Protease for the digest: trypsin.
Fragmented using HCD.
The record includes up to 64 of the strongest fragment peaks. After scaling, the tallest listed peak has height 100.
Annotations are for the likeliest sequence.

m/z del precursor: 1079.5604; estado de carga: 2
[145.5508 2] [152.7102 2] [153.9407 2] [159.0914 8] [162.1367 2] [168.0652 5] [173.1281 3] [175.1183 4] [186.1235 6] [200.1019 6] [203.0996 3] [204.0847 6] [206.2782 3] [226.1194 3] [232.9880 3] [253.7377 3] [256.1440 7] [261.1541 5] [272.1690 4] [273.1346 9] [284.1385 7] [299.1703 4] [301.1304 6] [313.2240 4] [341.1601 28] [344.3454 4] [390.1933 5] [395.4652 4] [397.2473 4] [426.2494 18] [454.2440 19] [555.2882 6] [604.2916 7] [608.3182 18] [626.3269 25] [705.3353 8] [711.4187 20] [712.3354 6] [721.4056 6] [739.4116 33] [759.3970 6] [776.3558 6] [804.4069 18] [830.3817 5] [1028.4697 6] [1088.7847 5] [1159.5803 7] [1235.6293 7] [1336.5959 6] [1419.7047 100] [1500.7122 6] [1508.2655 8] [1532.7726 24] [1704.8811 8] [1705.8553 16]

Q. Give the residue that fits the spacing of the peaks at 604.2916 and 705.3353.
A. Between the peaks lies a gap of 101.0437, matching threonine (T), for which the residue mass is 101.0477.

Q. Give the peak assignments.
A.
1419.70	y14+
739.41	b7+
341.16	b3+
626.33	b6+
711.42	a7+
454.24	b4+
608.32	b6-H2O+
804.41	y8+
426.25	a4+
705.34	y7+
159.09	immonium W
1704.88	y17+
604.29	y6+
256.14	a2+
1235.63	y12+
284.14	b2+
186.12	y2-H2O+
555.29	b5+
721.41	b7-H2O+
261.15	y3+
390.19	y4+

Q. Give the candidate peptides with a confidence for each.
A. PWGITALPSGQFVVTDVEGGK
Probability correct: 99%